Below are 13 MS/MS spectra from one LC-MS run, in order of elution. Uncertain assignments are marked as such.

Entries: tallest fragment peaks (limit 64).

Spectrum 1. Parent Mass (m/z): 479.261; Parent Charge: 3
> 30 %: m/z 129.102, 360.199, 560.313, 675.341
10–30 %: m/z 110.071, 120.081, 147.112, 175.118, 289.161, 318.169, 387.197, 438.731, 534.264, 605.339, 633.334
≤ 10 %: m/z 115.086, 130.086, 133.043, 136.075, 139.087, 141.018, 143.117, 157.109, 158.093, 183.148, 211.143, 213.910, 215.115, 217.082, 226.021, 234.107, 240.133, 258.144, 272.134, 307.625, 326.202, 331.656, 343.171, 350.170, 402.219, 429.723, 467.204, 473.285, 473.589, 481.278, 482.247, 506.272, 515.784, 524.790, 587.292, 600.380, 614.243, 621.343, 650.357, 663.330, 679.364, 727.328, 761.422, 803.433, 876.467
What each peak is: y1+ at 175.118, y3+ at 289.161, y4+ at 360.199, y5+ at 473.285, y6+ at 560.313, y7+ at 675.341, y8+ at 803.433, y8++ at 402.219, b3+ at 387.197, b4+ at 534.264, b5+ at 633.334, b6+ at 761.422, b7++ at 438.731, b8++ at 482.247, y1-H2O+ at 157.109, y1-NH3+ at 158.093, y2-NH3+ at 215.115, y3-NH3+ at 272.134, y4-NH3+ at 343.171, b7-H2O++ at 429.723, a4+ at 506.272, a5+ at 605.339, imm F at 120.081
ID: RTEFVKDSIAGGR
Probability correct: 99%
Modified residues: none | Theoretical neutral mass: 1434.7579 Da | Share of listed intensity explained: 53% | Precursor neutral mass: 1434.761 Da

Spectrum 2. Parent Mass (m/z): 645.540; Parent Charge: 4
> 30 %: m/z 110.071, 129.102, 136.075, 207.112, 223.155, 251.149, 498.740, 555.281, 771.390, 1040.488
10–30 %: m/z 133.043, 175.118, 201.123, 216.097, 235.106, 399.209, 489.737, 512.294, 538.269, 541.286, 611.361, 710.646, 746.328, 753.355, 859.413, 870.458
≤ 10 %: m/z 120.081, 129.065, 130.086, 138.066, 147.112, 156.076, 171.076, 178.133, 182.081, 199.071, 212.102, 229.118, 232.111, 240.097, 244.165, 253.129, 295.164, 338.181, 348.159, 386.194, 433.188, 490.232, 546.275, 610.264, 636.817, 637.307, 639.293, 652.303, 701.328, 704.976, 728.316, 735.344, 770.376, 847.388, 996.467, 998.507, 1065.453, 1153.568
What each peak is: y1+ at 175.118, y3+ at 399.209, y4+ at 512.294, y5+ at 611.361, y6+ at 771.390, y6++ at 386.194, y7+ at 870.458, y8+ at 998.507, y12++ at 701.328, y18++ at 1065.453, y18+++ at 710.646, b2+ at 235.106, y9-H2O++ at 555.281, a2+ at 207.112, int LSH at 338.181, imm H at 110.071, imm C(cam) at 133.043, imm Y at 136.075
ID: YATNPC[Carbamidomethyl]KDNNGGC[Carbamidomethyl]EQVC[Carbamidomethyl]VLSHR
Probability correct: 90%
Modified residues: carbamidomethylation on C6, carbamidomethylation on C13 and carbamidomethylation on C17 | Theoretical neutral mass: 2578.1111 Da | Share of listed intensity explained: 41% | Precursor neutral mass: 2578.131 Da

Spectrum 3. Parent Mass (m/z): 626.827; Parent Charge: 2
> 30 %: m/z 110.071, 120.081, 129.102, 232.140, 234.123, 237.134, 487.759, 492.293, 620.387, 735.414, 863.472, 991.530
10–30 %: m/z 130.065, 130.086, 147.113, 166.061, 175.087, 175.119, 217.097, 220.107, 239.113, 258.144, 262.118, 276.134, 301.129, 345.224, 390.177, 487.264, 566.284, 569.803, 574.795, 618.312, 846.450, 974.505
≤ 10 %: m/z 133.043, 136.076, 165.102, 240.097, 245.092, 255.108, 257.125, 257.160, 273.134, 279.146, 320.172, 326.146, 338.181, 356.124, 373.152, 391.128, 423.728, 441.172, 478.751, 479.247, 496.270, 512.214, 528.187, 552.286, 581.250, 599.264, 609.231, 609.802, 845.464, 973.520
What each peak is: y1+ at 175.119, y2+ at 232.140, y3+ at 345.224, y4+ at 492.293, y5+ at 620.387, y6+ at 735.414, y7+ at 863.472, y8+ at 991.530, y8++ at 496.270, y9++ at 569.803, b2+ at 262.118, b3+ at 390.177, y7-H2O+ at 845.464, y7-NH3+ at 846.450, y7-NH3++ at 423.728, y8-H2O+ at 973.520, y8-NH3+ at 974.505, y8-H2O++ at 487.264, y8-NH3++ at 487.759, b2-NH3+ at 245.092, b3-NH3+ at 373.152, a2+ at 234.123, prec-NH3++ at 618.312, int QQ at 257.125, int FQ at 276.134, imm F at 120.081
ID: NFQQDKFLGR
Probability correct: 99%
Modified residues: none | Theoretical neutral mass: 1251.6360 Da | Share of listed intensity explained: 61% | Precursor neutral mass: 1251.639 Da

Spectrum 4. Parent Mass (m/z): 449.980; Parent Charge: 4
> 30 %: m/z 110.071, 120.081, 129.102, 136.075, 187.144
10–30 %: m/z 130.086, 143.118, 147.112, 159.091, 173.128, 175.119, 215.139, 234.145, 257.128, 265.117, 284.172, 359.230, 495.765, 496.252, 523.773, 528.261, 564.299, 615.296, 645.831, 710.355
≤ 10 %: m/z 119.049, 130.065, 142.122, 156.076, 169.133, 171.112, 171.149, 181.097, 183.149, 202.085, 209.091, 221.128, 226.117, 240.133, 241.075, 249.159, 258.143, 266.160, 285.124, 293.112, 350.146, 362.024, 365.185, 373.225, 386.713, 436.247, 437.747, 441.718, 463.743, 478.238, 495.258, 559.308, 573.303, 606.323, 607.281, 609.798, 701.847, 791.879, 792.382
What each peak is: y1+ at 147.112, y2+ at 234.145, y3+ at 365.185, y5+ at 606.323, y8++ at 495.765, y9++ at 564.299, y10++ at 645.831, y11++ at 710.355, y12++ at 791.879, y12+++ at 528.261, b2+ at 215.139, b11+++ at 478.238, y1-H2O+ at 129.102, y1-NH3+ at 130.086, y11-NH3++ at 701.847, a2+ at 187.144, int YE-CO at 265.117, int YE at 293.112, imm H at 110.071, imm Y at 136.075, y12++ iso1 at 792.382
ID: TIYEYHRVELQMSK
Probability correct: 99%
Modified residues: none | Theoretical neutral mass: 1795.8927 Da | Share of listed intensity explained: 58% | Precursor neutral mass: 1795.891 Da

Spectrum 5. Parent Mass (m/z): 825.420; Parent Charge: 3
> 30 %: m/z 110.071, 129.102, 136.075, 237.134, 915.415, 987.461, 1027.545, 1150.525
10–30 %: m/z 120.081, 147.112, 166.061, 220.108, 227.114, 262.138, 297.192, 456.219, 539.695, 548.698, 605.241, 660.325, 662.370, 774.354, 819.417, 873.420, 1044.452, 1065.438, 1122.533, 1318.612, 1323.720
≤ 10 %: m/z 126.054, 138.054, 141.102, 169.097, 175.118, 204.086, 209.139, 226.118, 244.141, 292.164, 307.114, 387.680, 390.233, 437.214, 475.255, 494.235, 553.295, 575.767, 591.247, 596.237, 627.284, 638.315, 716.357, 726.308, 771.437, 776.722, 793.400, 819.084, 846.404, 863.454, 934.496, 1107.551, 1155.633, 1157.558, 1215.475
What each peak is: y1+ at 147.112, y2+ at 262.138, y3+ at 390.233, y4+ at 553.295, y5+ at 716.357, y8+ at 1027.545, y9+ at 1155.633, y11+ at 1323.720, y11++ at 662.370, b2+ at 244.141, b4+ at 456.219, b6+ at 627.284, b7+ at 774.354, b7++ at 387.680, b8+ at 873.420, b8++ at 437.214, b9+ at 987.461, b9++ at 494.235, b10+ at 1150.525, b10++ at 575.767, b12+ at 1318.612, y1-H2O+ at 129.102, b2-NH3+ at 227.114, a10+ at 1122.533, prec-H2O+++ at 819.084, prec-NH3+++ at 819.417, int PA-CO at 141.102, int PA at 169.097, int YK at 292.164, int PAK at 297.192, int PTLY at 475.255, int PTLYY at 638.315, imm F at 120.081, imm Y at 136.075
ID: SRPDNGFVNYPAKPTLYYKDK at M+1
Probability correct: 90%
Modified residues: none | Theoretical neutral mass: 2472.2438 Da | Share of listed intensity explained: 63% | Precursor neutral mass: 2473.238 Da (M+1 peak)

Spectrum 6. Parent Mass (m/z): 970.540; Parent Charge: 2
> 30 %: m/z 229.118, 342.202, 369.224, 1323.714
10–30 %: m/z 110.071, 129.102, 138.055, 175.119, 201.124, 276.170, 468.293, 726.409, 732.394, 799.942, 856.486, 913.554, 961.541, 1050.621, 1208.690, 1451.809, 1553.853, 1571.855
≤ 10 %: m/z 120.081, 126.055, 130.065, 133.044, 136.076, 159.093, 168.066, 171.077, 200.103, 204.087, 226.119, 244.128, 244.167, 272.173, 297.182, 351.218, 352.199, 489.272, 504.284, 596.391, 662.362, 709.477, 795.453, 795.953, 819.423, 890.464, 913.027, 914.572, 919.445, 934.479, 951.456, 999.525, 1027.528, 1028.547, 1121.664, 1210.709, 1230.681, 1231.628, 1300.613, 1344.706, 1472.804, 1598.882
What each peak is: y1+ at 175.119, y2+ at 272.173, y3+ at 369.224, y4+ at 468.293, y5+ at 596.391, y6+ at 709.477, y8+ at 913.554, y9+ at 1050.621, y10+ at 1121.664, y11+ at 1208.690, y12+ at 1323.714, y12++ at 662.362, y13+ at 1451.809, y13++ at 726.409, y14+ at 1598.882, y14++ at 799.942, y15++ at 856.486, y16++ at 913.027, b2+ at 229.118, b3+ at 342.202, b4+ at 489.272, b6+ at 732.394, b7+ at 819.423, b8+ at 890.464, b9+ at 1027.528, b12+ at 1344.706, b13+ at 1472.804, b14+ at 1571.855, y3-NH3+ at 352.199, b14-H2O+ at 1553.853, a2+ at 201.124, a9+ at 999.525, prec-H2O++ at 961.541, int KD at 244.128, int FK at 276.170, int LFKD at 504.284, imm H at 110.071, imm F at 120.081
ID: DLLFKDSAHGFLKVPPR
Probability correct: 99%
Modified residues: none | Theoretical neutral mass: 1939.0680 Da | Share of listed intensity explained: 82% | Precursor neutral mass: 1939.065 Da

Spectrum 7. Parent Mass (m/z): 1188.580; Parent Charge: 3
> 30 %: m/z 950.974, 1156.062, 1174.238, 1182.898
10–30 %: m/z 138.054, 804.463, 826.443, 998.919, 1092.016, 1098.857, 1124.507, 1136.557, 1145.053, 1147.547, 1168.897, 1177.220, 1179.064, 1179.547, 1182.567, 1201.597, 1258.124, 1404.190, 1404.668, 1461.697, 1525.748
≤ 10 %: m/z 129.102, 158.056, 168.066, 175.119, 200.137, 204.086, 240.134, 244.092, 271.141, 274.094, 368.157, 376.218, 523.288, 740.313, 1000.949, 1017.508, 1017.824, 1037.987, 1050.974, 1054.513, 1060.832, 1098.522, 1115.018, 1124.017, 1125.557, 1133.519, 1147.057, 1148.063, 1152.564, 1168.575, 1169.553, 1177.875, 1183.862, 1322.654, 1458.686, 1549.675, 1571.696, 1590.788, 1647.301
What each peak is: y1+ at 175.119, y9+ at 1133.519, y12+ at 1458.686, y16++ at 950.974, y19++ at 1145.053, y20++ at 1201.597, y21++ at 1258.124, y22++ at 1322.654, y23++ at 1404.190, y24++ at 1461.697, y25++ at 1525.748, y27++ at 1647.301, y27+++ at 1098.522, b1+ at 158.056, b2+ at 271.141, b3-NH3+ at 368.157, b6-NH3+ at 740.313, prec-H2O+++ at 1182.567, prec-NH3+++ at 1182.898, y27+++ iso1 at 1098.857
ID: [Carbamyl]-NLNEKDYELLC[Carbamidomethyl]LDGTRKPVEEYANC[Carbamidomethyl]HLAR
Probability correct: 90%
Modified residues: carbamylation on the N-terminus, carbamidomethylation on C11 and carbamidomethylation on C25 | Theoretical neutral mass: 3562.6933 Da | Share of listed intensity explained: 35% | Precursor neutral mass: 3562.718 Da

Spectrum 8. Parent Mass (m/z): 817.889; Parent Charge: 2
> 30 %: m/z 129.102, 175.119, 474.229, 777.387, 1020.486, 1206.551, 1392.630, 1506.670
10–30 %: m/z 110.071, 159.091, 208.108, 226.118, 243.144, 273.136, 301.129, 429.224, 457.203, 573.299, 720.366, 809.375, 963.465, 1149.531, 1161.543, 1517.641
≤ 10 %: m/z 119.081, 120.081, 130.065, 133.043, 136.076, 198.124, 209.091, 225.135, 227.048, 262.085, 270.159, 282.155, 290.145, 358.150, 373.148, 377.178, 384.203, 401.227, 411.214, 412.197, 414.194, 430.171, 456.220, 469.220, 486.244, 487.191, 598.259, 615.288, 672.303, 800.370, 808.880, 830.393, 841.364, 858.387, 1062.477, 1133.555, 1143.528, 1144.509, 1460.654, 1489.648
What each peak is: y1+ at 175.119, y2+ at 290.145, y3+ at 377.178, y4+ at 474.229, y5+ at 573.299, y6+ at 720.366, y7+ at 777.387, y8+ at 963.465, y9+ at 1020.486, y10+ at 1149.531, y11+ at 1206.551, y12+ at 1392.630, y13+ at 1506.670, b2+ at 243.144, b3+ at 429.224, b4+ at 486.244, b5+ at 615.288, b6+ at 672.303, b7+ at 858.387, b9+ at 1062.477, b10+ at 1161.543, b13+ at 1460.654, y4-H2O+ at 456.220, y4-NH3+ at 457.203, y13-NH3+ at 1489.648, b2-H2O+ at 225.135, b2-NH3+ at 226.118, b3-H2O+ at 411.214, b3-NH3+ at 412.197, b4-NH3+ at 469.220, b5-NH3+ at 598.259, b7-NH3+ at 841.364, b10-H2O+ at 1143.528, b10-NH3+ at 1144.509, a3+ at 401.227, a7+ at 830.393, a10+ at 1133.555, prec-H2O++ at 808.880, prec-NH3++ at 809.375, int NW-CO at 273.136, int NW at 301.129, int NWG at 358.150, int WGE at 373.148, int WGEG at 430.171, int NWGE at 487.191, imm F at 120.081, imm W at 159.091
ID: KNWGEGWGFVPSDR
Probability correct: 99%
Modified residues: none | Theoretical neutral mass: 1633.7637 Da | Share of listed intensity explained: 79% | Precursor neutral mass: 1633.763 Da

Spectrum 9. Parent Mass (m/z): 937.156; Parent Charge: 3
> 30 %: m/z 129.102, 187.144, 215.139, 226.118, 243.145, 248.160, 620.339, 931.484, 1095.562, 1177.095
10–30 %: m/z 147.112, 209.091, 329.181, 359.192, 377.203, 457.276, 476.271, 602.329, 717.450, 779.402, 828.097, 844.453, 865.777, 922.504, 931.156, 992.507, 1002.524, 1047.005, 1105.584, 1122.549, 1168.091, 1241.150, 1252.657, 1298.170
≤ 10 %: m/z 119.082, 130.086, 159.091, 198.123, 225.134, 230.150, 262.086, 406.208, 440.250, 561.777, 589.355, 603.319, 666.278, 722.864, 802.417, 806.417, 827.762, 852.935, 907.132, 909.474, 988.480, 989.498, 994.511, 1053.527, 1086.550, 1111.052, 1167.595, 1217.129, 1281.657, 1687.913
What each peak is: y1+ at 147.112, y2+ at 248.160, y3+ at 377.203, y4+ at 476.271, y5+ at 589.355, y6+ at 717.450, y8+ at 992.507, y9+ at 1105.584, y10+ at 1252.657, y14+ at 1687.913, y14++ at 844.453, y15++ at 922.504, y16++ at 1002.524, y17++ at 1095.562, y18++ at 1177.095, y19++ at 1241.150, y19+++ at 827.762, y20++ at 1298.170, y20+++ at 865.777, b2+ at 215.139, b3+ at 329.181, b4+ at 457.276, b5+ at 620.339, b6+ at 806.417, b8+ at 1122.549, b8++ at 561.777, b11++ at 722.864, b12++ at 779.402, b13++ at 852.935, b14++ at 909.474, b15++ at 989.498, b16++ at 1047.005, b17++ at 1111.052, b18++ at 1167.595, b19++ at 1217.129, b20++ at 1281.657, y1-H2O+ at 129.102, y1-NH3+ at 130.086, y2-H2O+ at 230.150, y3-H2O+ at 359.192, y17-H2O++ at 1086.550, y18-H2O++ at 1168.091, b4-NH3+ at 440.250, b5-H2O+ at 602.329, b5-NH3+ at 603.319, a2+ at 187.144, prec-H2O+++ at 931.156, prec-NH3+++ at 931.484, int PQ-CO at 198.123, int PQ at 226.118, int NK at 243.145, int NKY at 406.208, int YWC[Carbamidomethyl]R at 666.278, imm W at 159.091, y19+++ iso1 at 828.097
ID: TLNKYWC[Carbamidomethyl]RPPQIFLC[Carbamidomethyl]DKIVETK
Probability correct: 99%
Modified residues: carbamidomethylation on C7 and carbamidomethylation on C15 | Theoretical neutral mass: 2808.4455 Da | Share of listed intensity explained: 95% | Precursor neutral mass: 2808.446 Da

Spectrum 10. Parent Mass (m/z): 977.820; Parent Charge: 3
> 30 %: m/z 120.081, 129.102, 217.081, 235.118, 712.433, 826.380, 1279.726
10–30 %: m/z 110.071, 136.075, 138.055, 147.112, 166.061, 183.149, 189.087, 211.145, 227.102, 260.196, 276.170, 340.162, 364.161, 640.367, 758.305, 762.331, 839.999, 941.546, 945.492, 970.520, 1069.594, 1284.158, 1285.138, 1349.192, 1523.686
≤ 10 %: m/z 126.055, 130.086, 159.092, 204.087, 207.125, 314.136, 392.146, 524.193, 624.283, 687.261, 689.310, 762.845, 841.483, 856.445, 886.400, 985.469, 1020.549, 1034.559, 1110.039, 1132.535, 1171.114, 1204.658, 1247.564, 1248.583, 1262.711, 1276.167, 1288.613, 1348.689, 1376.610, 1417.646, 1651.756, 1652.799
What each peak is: y1+ at 147.112, y2+ at 260.196, y6+ at 712.433, y7+ at 841.483, y8+ at 970.520, y9+ at 1069.594, y11+ at 1279.726, y11++ at 640.367, y21++ at 1284.158, y21+++ at 856.445, y22++ at 1348.689, b2+ at 235.118, b3+ at 364.161, b4+ at 524.193, b5+ at 687.261, b6+ at 758.305, b7+ at 886.400, b8+ at 985.469, b9+ at 1132.535, b10+ at 1247.564, b10++ at 624.283, b11+ at 1376.610, b12+ at 1523.686, b12++ at 762.331, b13+ at 1651.756, b13++ at 826.380, b18++ at 1110.039, y1-H2O+ at 129.102, y1-NH3+ at 130.086, y11-NH3+ at 1262.711, a2+ at 207.125, int PL-CO at 183.149, int PL at 211.145, int EP at 227.102, int FK at 276.170, int PQN at 340.162, int FDE at 392.146, imm H at 110.071, imm F at 120.081, imm Y at 136.075, y22++ iso1 at 1349.192
ID: PHEC[Carbamidomethyl]YAKVFDEFKPLVEEPQNLIK at M+1
Probability correct: 90%
Modified residues: carbamidomethylation on C4 | Theoretical neutral mass: 2929.4684 Da | Share of listed intensity explained: 76% | Precursor neutral mass: 2930.438 Da (M+1 peak)

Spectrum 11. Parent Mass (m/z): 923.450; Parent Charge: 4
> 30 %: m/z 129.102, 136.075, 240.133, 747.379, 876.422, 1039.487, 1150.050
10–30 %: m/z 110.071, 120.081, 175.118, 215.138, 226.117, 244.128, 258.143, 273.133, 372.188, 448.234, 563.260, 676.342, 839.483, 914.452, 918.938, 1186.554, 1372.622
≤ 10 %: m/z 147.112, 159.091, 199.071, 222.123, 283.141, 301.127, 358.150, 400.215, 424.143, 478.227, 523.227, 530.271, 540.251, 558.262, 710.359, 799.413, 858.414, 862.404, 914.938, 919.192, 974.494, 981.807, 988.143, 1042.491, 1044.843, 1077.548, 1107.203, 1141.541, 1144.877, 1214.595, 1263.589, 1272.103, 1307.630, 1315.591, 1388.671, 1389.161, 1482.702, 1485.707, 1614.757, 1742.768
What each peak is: y1+ at 175.118, y3+ at 448.234, y4+ at 563.260, y5+ at 676.342, y6+ at 747.379, y7+ at 876.422, y8+ at 1039.487, y9+ at 1186.554, y10+ at 1315.591, y11+ at 1372.622, y12+ at 1485.707, y19++ at 1150.050, y23++ at 1388.671, y25+++ at 988.143, y27+++ at 1044.843, y29+++ at 1144.877, b2+ at 258.143, b3+ at 372.188, b4+ at 558.262, b9+ at 1077.548, b11+ at 1263.589, b17++ at 974.494, b25+++ at 981.807, y4-H2O++ at 273.133, y7-H2O+ at 858.414, y19-NH3++ at 1141.541, b2-H2O+ at 240.133, b4-H2O+ at 540.251, b6-H2O+ at 710.359, b9-H2O++ at 530.271, prec-NH3++++ at 918.938, int DK at 244.128, int NW at 301.127, int NWG at 358.150, int YADK at 478.227, imm F at 120.081, imm Y at 136.075, imm W at 159.091, prec-NH3++++ iso1 at 919.192, y23++ iso1 at 1389.161
ID: EKNWGLSVYADKPETTKEQLGEFYEALDC[Carbamidomethyl]LR at M+1
Probability correct: 60%
Alternatives: EKNWGLSVYADKPETTKEQ[Deamidated]LGEFYEALDC[Carbamidomethyl]LR, 25%
Precursor neutral mass: 3689.771 Da (M+1 peak)

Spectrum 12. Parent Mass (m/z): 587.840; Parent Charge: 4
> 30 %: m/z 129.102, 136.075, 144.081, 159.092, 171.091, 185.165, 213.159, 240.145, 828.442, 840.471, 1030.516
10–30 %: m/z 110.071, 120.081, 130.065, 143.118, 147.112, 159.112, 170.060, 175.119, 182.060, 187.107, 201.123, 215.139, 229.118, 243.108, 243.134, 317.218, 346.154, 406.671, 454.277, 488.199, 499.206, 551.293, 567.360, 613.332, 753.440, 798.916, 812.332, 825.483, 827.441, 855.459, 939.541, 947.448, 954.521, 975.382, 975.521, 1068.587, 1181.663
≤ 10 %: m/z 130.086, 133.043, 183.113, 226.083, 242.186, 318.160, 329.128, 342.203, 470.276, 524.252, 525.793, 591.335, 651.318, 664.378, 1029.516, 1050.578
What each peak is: y1+ at 147.112, y3+ at 317.218, y3++ at 159.112, y4+ at 454.277, y5+ at 567.360, y6+ at 753.440, y7+ at 840.471, y8+ at 939.541, y8++ at 470.276, y9+ at 1068.587, y10+ at 1181.663, y10++ at 591.335, b2+ at 213.159, b7+ at 825.483, y1-H2O+ at 129.102, y1-NH3+ at 130.086, y2-H2O+ at 242.186, b9-NH3+ at 1050.578, b9-NH3++ at 525.793, a2+ at 185.165, int LEV at 342.203, imm H at 110.071, imm W at 159.092
ID: LVLKENQLEVLEVSWLHGLK at M+1
Probability correct: 90%
Modified residues: none | Theoretical neutral mass: 2346.3311 Da | Share of listed intensity explained: 41% | Precursor neutral mass: 2347.331 Da (M+1 peak)

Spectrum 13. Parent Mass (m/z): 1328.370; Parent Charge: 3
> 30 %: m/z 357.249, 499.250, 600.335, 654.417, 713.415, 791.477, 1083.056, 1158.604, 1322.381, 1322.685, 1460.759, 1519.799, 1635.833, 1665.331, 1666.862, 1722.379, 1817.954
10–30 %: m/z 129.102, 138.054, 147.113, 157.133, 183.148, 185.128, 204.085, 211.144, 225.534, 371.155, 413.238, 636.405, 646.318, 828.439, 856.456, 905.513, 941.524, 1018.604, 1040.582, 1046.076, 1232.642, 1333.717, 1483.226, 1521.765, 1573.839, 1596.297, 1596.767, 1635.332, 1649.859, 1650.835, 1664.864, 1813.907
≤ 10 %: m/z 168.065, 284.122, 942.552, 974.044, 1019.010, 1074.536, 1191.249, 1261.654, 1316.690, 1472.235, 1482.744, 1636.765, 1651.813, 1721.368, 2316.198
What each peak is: y1+ at 147.113, y3+ at 357.249, y6+ at 600.335, y7+ at 713.415, y8+ at 828.439, y9+ at 941.524, y10+ at 1040.582, y13+ at 1460.759, y14+ at 1573.839, y16+ at 1817.954, y21+ at 2316.198, y21++ at 1158.604, y26++ at 1482.744, y28++ at 1596.297, y30++ at 1721.368, b2+ at 185.128, b4+ at 413.238, b6+ at 654.417, b7+ at 791.477, b8+ at 905.513, b9+ at 1018.604, b12+ at 1333.717, b13+ at 1519.799, b14+ at 1666.862, b18++ at 1019.010, b19++ at 1083.056, b22++ at 1261.654, b28++ at 1635.332, y1-H2O+ at 129.102, b6-H2O+ at 636.405, b12-NH3+ at 1316.690, b14-NH3+ at 1649.859, b19-NH3++ at 1074.536, a2+ at 157.133, int PI-CO at 183.148, int PI at 211.144, int PEG at 284.122, int PEGS at 371.155, int PEGSK at 499.250, b28++ iso1 at 1635.833
ID: AILDKLHNLNSNWFPEGSKPFIYQEVIDLGGEPIK at M+1
Probability correct: 90%
Modified residues: none | Theoretical neutral mass: 3981.0676 Da | Share of listed intensity explained: 69% | Precursor neutral mass: 3982.088 Da (M+1 peak)

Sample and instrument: This sample is of Homo sapiens origin. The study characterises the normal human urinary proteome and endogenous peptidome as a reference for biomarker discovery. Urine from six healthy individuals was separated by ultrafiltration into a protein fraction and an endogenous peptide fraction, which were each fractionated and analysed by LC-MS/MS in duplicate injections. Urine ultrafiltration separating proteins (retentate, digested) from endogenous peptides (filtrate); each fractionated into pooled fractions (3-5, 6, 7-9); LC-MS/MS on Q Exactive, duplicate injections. Experimental condition: material: urine; clinical group: healthy; extract: protein fraction (ultrafiltration retentate, digested); fraction: fraction 7-9; method: LC-MS/MS, Q Exactive. Ions fragmented via HCD.